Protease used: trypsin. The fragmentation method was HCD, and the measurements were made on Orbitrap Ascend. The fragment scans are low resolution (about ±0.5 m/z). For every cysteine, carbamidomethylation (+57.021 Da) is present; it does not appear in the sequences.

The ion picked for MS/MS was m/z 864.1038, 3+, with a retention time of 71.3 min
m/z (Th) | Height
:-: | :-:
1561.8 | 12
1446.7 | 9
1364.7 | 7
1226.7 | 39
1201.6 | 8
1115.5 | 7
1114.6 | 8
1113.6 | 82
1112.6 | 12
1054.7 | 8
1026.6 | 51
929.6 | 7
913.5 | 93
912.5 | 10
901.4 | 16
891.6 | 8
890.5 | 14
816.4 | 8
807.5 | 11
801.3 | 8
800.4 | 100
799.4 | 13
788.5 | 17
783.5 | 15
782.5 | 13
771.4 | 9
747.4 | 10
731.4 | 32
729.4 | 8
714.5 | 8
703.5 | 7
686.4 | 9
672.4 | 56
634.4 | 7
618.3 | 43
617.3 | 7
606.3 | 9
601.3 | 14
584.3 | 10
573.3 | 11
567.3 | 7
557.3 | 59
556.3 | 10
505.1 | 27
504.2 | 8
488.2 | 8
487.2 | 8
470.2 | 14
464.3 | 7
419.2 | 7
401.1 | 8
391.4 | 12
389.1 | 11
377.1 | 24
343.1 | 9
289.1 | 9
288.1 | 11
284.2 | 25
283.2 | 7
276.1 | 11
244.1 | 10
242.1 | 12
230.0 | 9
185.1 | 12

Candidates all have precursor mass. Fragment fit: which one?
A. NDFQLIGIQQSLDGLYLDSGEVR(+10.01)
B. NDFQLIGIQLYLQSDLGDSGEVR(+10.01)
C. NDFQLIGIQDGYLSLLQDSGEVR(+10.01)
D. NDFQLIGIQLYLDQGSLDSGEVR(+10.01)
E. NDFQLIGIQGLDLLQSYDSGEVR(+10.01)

C, peptide NDFQLIGIQDGYLSLLQDSGEVR(+10.01).

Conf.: near certain
Fragment ions: [(800.4, "y7"), (913.5, "y8"), (1113.6, "y10"), (557.3, "y5"), (672.4, "y6"), (1026.6, "y9"), (618.3, "b5"), (1226.7, "y11"), (731.4, "b6"), (505.1, "b4"), (284.2, "y2"), (377.1, "b3"), (788.5, "b7"), (901.4, "b8"), (470.2, "y4"), (601.3, "b5-17 or b11^2"), (185.1, "y1"), (1561.8, "y14"), (1446.7, "y13"), (230.0, "b2"), (686.4, "y12-18^2"), (771.4, "b7-17"), (801.3, "y7 M+1"), (1201.6, "b11"), (1114.6, "y10 M+1"), (714.5, "b6-17"), (487.2, "b4-18"), (703.5, "a6"), (1364.7, "b12")]